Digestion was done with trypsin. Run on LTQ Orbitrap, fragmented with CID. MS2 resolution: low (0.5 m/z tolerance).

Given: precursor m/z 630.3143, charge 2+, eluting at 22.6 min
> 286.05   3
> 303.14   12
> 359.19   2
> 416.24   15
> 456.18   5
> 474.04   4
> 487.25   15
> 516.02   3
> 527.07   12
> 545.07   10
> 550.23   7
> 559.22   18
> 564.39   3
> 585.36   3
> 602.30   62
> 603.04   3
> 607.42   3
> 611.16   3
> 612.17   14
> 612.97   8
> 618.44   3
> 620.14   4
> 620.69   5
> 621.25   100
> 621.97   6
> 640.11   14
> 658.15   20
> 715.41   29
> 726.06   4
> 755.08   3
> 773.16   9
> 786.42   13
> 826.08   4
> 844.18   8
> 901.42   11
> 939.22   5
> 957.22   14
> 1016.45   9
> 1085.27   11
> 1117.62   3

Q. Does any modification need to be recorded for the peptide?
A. The answer is no.

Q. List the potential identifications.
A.
1) AATDDAIDALQR (0.99)

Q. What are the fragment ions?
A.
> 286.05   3 y2-NH3
> 303.14   12 y2
> 359.19   2 b4
> 416.24   15 y3
> 456.18   5 b5-H2O
> 474.04   4 b5
> 487.25   15 y4
> 516.02   3 unassigned
> 527.07   12 b6-H2O
> 545.07   10 b6
> 550.23   7 y10-H2O++
> 559.22   18 y10++
> 564.39   3 unassigned
> 585.36   3 y5-NH3
> 602.30   62 y5
> 603.04   3 unassigned
> 607.42   3 unassigned
> 611.16   3 unassigned
> 612.17   14 unassigned
> 612.97   8 unassigned
> 618.44   3 unassigned
> 620.14   4 unassigned
> 620.69   5 unassigned
> 621.25   100 parent-H2O++
> 621.97   6 unassigned
> 640.11   14 unassigned
> 658.15   20 b7
> 715.41   29 y6
> 726.06   4 unassigned
> 755.08   3 unassigned
> 773.16   9 b8
> 786.42   13 y7
> 826.08   4 unassigned
> 844.18   8 b9
> 901.42   11 y8
> 939.22   5 unassigned
> 957.22   14 unassigned
> 1016.45   9 y9
> 1085.27   11 unassigned
> 1117.62   3 y10

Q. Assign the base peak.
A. For m/z 621.25, the assignment is parent-H2O++: the whole peptide after loss of water.

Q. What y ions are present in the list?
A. y2, y3, y4, y5, y6, y7, y8, y9 and y10.

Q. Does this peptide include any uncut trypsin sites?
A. No site was missed.

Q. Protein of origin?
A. Phosphoenolpyruvate carboxylase (ppcA, Q9HN43, Halobacterium salinarum), residues 460 to 471.